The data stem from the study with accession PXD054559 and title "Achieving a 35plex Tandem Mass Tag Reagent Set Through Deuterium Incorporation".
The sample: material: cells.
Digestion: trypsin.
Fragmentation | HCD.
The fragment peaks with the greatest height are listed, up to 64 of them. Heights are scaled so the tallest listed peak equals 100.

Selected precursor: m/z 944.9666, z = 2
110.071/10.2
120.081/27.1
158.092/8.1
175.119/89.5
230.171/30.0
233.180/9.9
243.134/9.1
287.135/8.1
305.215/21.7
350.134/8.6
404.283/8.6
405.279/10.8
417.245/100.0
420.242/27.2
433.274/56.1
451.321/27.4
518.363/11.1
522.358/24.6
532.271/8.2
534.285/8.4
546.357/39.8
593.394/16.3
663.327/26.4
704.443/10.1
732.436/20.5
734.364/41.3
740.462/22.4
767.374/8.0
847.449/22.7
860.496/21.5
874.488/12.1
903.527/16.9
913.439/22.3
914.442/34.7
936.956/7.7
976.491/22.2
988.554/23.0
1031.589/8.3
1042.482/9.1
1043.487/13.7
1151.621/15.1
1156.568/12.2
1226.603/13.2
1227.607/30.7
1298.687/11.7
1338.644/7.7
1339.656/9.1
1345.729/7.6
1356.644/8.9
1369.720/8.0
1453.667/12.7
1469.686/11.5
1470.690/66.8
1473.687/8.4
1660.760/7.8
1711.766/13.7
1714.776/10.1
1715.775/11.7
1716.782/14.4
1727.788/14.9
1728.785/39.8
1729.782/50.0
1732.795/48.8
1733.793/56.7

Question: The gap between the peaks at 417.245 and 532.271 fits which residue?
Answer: The residue matching the gap of 115.026 is aspartate (D), residue mass 115.027.

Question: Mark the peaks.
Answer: y1 175.119; y3 417.245; y4 532.271; y7 913.439; y8 1042.482; y10 1226.603; y12 1469.686; b1 420.242; b2 534.285; b3 663.327; b4 734.364; b5 847.449; b6 976.491; y1-17 158.092; y2-17 287.135; b9-18 1339.656; int SFD 350.134; imm(F) 120.081; tag ion 305.215

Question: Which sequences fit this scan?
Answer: {"[+304.2071]-DNEAIEFSFDLER": "secure"}

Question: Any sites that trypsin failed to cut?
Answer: Missed cleavages: none.

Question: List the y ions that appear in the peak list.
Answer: y1, y3, y4, y7, y8, y10 and y12.

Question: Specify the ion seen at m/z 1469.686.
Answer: The ion observed at m/z 1469.686 is y12. It represents the last 12 residues (NEAIEFSFDLER), charge 1+.

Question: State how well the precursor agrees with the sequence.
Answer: Referenced to the computed m/z of 944.9660, the error is +0.6 ppm.